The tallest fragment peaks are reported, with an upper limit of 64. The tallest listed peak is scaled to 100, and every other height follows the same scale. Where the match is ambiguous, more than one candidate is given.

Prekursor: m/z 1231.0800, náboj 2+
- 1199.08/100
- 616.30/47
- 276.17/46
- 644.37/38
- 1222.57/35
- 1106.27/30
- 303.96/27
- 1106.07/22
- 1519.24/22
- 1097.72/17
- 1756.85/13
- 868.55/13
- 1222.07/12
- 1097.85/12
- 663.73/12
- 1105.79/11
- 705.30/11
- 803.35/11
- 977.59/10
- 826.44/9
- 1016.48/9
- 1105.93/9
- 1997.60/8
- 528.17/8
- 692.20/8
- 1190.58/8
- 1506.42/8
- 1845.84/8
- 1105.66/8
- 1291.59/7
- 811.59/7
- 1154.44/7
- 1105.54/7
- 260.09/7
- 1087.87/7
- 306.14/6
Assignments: 276.17 y2, 616.30 y5, 705.30 b7, 826.44 y7, 1016.48 y18++, 1199.08 prec-CH4SO++, 1222.07 prec-H2O++, 1222.57 prec-NH3++, 1291.59 b12, 1756.85 y15, 1845.84 b17
Peptide: GKEDSSTPVM(+15.99)KDENTPIPQDTR
How sure: strong, 90%
Mods: oxidation on M10
Monoisotopic mass: 2460.1438 Da
Explained intensity: 48%
Protein match: DIS3-like exonuclease 2 (Dis3l2, Q8CI75)
Organism: Mus musculus
Order not fixed by the main ion series: G1-D4, S5-T7, P8-D12, E13-T15, P16-I17, P18-D20, T21-R22

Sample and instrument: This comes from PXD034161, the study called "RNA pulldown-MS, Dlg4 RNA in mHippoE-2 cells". The sample analysed here came from Mus musculus. The study seeks RNA-binding proteins that prefer m6A-modified RNA, using a biotinylated RNA bait from a known m6A site in the Dlg4 (PSD-95) mRNA 3'-UTR. Lysates of a mouse hippocampal cell line were pulled down with m6A-RNA, unmodified A-RNA or no RNA, and the eluates were compared by proteomics. Sample details: strain: mHippoE-2; material: hippocampal cell line lysate; extract: RNA pulldown, streptavidin-agarose, biotin elution. Protein cleavage by trypsin. MS/MS acquired on Q Exactive HF.